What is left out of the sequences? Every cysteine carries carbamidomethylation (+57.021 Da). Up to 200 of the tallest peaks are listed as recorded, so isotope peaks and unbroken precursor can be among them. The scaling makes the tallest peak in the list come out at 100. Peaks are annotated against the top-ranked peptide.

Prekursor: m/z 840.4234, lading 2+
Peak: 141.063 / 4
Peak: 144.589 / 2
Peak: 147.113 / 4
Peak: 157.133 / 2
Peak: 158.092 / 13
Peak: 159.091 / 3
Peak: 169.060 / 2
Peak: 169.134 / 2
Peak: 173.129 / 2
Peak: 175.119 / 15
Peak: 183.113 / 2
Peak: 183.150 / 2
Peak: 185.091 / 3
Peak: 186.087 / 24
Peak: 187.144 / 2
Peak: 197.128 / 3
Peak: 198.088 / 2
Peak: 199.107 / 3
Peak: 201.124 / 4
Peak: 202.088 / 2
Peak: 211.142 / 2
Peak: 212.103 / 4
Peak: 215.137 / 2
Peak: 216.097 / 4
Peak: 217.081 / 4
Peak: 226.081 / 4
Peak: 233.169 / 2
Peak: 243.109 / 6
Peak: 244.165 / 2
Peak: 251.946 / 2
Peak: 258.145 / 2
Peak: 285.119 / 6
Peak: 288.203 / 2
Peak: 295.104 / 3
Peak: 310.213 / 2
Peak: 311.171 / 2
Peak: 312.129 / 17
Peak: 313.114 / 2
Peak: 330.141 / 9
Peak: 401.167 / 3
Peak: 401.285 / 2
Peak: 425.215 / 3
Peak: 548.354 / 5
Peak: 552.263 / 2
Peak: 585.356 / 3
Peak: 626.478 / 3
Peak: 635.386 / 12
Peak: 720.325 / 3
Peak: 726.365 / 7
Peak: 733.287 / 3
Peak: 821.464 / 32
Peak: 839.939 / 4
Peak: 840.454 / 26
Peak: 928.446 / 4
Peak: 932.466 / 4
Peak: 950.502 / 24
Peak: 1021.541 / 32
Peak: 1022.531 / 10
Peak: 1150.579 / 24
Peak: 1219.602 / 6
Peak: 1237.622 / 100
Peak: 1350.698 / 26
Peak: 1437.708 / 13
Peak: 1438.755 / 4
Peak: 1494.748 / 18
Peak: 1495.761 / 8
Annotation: y1 +R at 175.119, y2 +L at 288.203, y3 +L at 401.285, y4 +F at 548.354, y5 +S at 635.386, y6 +W at 821.464, y7 +E at 950.502, y8 +A at 1021.541, y9 +E at 1150.579, y10 +S at 1237.622, y11 +I at 1350.698, y13 +GS at 1494.748, b2 +NA at 186.087, b3 +G at 243.109, b4 +S at 330.141, y10-18 at 1219.602, b2-17 at 169.060, b3-17 at 226.081, b4-18 at 312.129, b4-17 at 313.114, b5-18 at 425.215, a2 at 158.092, internal-SI-28 at 173.129, internal-SI-18 at 183.113, internal-AGS-18 at 198.088, internal-SI at 201.124, internal-AGS at 216.097, internal-SE at 217.081, internal-GSI at 258.145, Imm-W at 159.091, y13 M+1 at 1495.761
Possible sequences:
1. NAGSISEAEWSFLLR, 0.99
Modifications: none | Formula: C75H114N20O24 | Calculated mass: 1678.8315 Da | Explained intensity: 74% | Cleavages seen: 13 of 14 | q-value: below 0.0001 | Source protein: Uncharacterized protein (g.18062, A0A1B6FCF1) | Neutral mass: 1678.832 Da | Order not shown by the fragments: N1-A2

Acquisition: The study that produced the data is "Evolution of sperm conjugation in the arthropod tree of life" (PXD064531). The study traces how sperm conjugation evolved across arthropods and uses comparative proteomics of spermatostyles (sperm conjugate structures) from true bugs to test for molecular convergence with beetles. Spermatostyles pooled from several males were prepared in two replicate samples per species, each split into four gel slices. Conditions of this sample: organism: Cuerna striata; material: spermatostyles (pooled from several males); extract: SDS-PAGE gel slice, in-gel tryptic digest; fraction: gel slice 2. Digestion of the proteins employed trypsin. Note that the instrument was Orbitrap Fusion Lumos.